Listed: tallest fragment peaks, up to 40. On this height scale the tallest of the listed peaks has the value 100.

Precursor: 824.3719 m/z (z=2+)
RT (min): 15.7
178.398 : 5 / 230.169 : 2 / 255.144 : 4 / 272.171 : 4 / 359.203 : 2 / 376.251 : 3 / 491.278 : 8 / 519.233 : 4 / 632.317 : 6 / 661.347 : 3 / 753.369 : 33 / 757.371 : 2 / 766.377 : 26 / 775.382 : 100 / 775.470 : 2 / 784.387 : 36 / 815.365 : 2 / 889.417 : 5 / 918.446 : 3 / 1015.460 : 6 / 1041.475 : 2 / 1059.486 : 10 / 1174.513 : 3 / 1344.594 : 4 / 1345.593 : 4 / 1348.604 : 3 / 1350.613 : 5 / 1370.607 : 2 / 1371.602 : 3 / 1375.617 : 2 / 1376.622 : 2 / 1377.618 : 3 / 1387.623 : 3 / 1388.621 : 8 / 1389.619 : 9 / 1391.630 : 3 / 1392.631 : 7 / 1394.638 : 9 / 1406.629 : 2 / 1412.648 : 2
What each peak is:
y2-NH3	255.144
y2	272.171
y3	359.203
b1	376.251
b2	491.278
y4	519.233
y5	632.317
b4-H3PO4	661.347
prec-H3PO4 2+	775.382
prec-H2O 2+	815.365
y7	889.417
b6-H3PO4	918.446
y9-H3PO4	1059.486
y10-H3PO4	1174.513
Rank 1: [+304.2071]-ADTS[+79.9663]QEIC[+57.0215]SPR
Confidence: 75%
Runners-up: [+304.2071]-ADT[+79.9663]SQEIC[+57.0215]SPR 20%
The doubt is over which residue is modified.
Source protein: Nuclear pore complex protein Nup98-Nup96 (NUP98, P52948)
Residues: 1020-1030
Species: Homo sapiens
Neutral mass: 1646.729 Da

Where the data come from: The sample under study is from Homo sapiens. The study examines the dependency of acute leukemia cells on noncanonical PI3Kγ signaling, including PAK1 as a substrate, and the effects of the PI3Kγ inhibitor eganelisib. These runs are two injections of one TMTpro-18plex multiplexed phosphopeptide-enriched sample, so the conditions are mixed within each run. The sample: extract: phosphopeptide enrichment (Fe-NTA). Digestion protease: trypsin. Instrument and fragmentation method: Orbitrap Fusion Lumos, HCD.